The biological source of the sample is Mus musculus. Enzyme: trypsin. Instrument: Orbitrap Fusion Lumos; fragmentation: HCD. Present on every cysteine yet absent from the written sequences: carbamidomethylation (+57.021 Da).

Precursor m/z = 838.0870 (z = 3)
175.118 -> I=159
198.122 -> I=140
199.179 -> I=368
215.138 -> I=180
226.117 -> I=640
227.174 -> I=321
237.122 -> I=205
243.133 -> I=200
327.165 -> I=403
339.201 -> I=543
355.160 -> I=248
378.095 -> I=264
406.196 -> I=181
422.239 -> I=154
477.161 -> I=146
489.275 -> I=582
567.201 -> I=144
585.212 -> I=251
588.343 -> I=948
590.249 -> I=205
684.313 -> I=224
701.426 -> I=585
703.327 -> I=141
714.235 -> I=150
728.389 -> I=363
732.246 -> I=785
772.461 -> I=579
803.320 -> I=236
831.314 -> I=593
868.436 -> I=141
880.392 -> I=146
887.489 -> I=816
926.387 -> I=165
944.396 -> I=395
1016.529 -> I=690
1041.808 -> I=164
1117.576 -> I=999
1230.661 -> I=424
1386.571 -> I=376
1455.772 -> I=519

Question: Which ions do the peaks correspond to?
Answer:
- 175.12: y1+
- 198.12: internal PQ-CO
- 199.18: internal LL-CO
- 215.14: internal IT
- 226.12: internal PQ
- 227.17: internal LL
- 327.17: a4+
- 339.20: internal LPQ
- 355.16: b4+
- 378.10: internal DDM[Oxidation]
- 477.16: internal VDDM[Oxidation]
- 489.28: y4+
- 567.20: b6-H2O+
- 585.21: b6+
- 588.34: y5+
- 684.31: internal PQITED
- 701.43: y6+
- 714.24: b7-H2O+
- 728.39: y13++
- 732.25: b7+
- 772.46: y7+
- 803.32: a8+
- 831.31: b8+
- 887.49: y8+
- 926.39: b9-H2O+
- 944.40: b9+
- 1016.53: y9+
- 1117.58: y10+
- 1230.66: y11+
- 1455.77: y13+

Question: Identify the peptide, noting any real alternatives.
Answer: [Gln->pyro-Glu]-QSGVDDM[Oxidation]VLLPQITEDAIVSNLR
Confidence: firm

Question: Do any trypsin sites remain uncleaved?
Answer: Zero.

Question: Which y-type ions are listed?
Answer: y1, y4, y5, y6, y7, y8, y9, y10, y11 and y13.

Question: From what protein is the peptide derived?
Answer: Myosin IF (Myo1f, Q8CG29), residues 16 to 38.